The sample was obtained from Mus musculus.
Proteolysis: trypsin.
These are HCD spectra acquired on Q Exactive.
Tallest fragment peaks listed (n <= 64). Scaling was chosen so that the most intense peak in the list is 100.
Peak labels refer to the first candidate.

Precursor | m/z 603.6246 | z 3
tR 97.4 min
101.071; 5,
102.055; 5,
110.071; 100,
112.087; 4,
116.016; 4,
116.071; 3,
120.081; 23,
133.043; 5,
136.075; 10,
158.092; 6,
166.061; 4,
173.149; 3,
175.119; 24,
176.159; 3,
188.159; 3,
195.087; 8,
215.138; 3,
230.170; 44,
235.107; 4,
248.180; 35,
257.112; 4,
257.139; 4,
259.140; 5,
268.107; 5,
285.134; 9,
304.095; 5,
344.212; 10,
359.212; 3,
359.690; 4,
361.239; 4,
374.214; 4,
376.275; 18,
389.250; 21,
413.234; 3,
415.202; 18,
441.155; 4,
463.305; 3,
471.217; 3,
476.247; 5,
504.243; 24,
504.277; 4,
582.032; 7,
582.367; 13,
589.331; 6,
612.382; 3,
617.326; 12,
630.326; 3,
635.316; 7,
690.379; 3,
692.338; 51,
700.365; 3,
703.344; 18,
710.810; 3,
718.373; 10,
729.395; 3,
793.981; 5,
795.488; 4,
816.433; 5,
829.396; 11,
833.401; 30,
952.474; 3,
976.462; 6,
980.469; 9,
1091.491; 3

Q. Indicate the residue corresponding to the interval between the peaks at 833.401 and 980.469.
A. A residue mass of 147.068, that of phenylalanine (F), matches the observed gap of 147.068.

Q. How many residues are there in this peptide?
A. Peptide length = 13 residues.

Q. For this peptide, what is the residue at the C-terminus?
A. It is arginine (R).

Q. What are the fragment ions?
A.
H immonium: 110.071
R-NH3 immonium: 112.087
F immonium: 120.081
C(cam) immonium: 133.043
y1-NH3: 158.092
y1: 175.119
HG internal: 195.087
LT internal: 215.138
tag ion: 230.170
FH-CO internal: 257.139
y2-NH3: 259.140
FH internal: 285.134
GMD internal: 304.095
b1: 344.212
y3: 389.250
y7++: 415.202
HGMD internal: 441.155
a2: 476.247
b2: 504.243
y4: 504.277
a3: 589.331
b3: 617.326
y5: 635.316
a4: 690.379
y6: 692.338
b4-H2O: 700.365
b10++: 710.810
b4: 718.373
y7: 829.396
b5: 833.401
a6: 952.474
y8: 976.462
b6: 980.469
y9: 1091.491

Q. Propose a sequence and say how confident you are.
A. (+229.16)-NC(+57.02)LTN(+0.98)FHGMDLTR (prob. 99%)

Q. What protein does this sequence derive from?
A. Small ribosomal subunit protein eS1 (Rps3a, P97351), residues 95 to 107; number of other genes with the same peptide: 1.

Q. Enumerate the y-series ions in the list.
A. y1, y3, y4, y5, y6, y7, y8 and y9.

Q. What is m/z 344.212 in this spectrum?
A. m/z 344.212, ion b1, the first residue (N), charge 1+.

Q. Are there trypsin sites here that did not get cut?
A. None.